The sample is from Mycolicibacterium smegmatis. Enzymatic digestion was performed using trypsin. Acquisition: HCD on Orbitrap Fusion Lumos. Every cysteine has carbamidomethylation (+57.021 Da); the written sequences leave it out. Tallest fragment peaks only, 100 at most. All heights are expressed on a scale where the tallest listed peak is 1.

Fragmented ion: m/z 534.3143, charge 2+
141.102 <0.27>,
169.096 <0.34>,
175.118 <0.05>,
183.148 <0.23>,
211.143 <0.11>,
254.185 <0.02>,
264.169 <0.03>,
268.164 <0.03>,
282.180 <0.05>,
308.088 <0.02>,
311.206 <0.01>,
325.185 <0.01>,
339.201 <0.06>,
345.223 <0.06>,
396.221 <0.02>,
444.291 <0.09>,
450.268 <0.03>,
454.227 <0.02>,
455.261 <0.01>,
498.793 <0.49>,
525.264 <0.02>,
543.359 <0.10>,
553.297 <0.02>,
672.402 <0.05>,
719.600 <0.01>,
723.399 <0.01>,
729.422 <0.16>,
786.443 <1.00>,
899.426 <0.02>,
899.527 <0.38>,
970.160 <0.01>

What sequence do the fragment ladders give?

A neutral mass of 1066.614 Da follows from the precursor at m/z 534.3143 with charge 2+.

The y-ion series, read from the C-terminus, with a start of 19.018 (water plus a proton):
y1 175.118: +156.100 = R
y3 345.223: +170.105 = a gap that could be A + V, or G + L/I
y4 444.291: +99.068 = V
y5 543.359: +99.068 = V
y6 672.402: +129.043 = E
y7 729.422: +57.020 = G
y8 786.443: +57.021 = G
y9 899.527: +113.084 = L/I
MH+ minus the last y ion: 168.09 = a gap that could be A + P

b ions in order from the N-terminus, measured from a proton (1.007):
b2 169.096: +168.089 = a gap that could be A + P
b3 282.180: +113.084 = L/I
b4 339.201: +57.021 = G
b5 396.221: +57.020 = G
b6 525.264: +129.043 = E
b8 723.399: +198.135 = perhaps V + V
From the final b ion to the whole peptide (MH+ minus water): 326.21 = a gap (residues unknown)

These steps get as far as {168.089}LGGEVV{170.105}R, leaving the gaps open. Read L as L or I.

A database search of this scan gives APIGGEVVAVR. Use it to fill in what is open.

- AP: calculated 168.090, observed 168.089
- AV: calculated 170.106, observed 170.105
Total: 1066.613 Da calculated, 1066.614 Da from the precursor.

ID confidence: 0.99
Peak annotations: 141.102 a2 | 169.096 b2 | 175.118 y1 | 183.148 internal PI-CO | 211.143 internal PI | 254.185 a3 | 264.169 b3-H2O | 268.164 internal PIG | 282.180 b3 | 311.206 a4 | 325.185 internal PIGG | 339.201 b4 | 345.223 y3 | 396.221 b5 | 444.291 y4 | 450.268 y9++ | 454.227 internal PIGGE | 498.793 y10++ | 525.264 b6 | 543.359 y5 | 553.297 internal PIGGEV | 672.402 y6 | 723.399 b8 | 729.422 y7 | 786.443 y8 | 899.527 y9